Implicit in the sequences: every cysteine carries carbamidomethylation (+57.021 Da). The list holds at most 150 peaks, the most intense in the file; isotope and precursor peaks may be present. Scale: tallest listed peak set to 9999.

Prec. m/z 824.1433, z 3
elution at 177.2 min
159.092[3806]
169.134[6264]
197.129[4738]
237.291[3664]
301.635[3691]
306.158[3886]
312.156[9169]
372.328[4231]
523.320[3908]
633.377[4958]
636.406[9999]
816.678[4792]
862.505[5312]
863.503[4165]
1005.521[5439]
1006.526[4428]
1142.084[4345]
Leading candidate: PLLAQLPEIIIPVDINVEGIEGK, 60%
Identified fragments: 636.406 b6, 312.156 int PVD, 862.505 b8, 863.503 b8 isotope, 523.320 b5

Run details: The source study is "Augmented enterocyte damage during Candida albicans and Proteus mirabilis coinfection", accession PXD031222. The study covers Candida albicans and Proteus mirabilis HI4320. Digested with trypsin. Run on Q Exactive HF.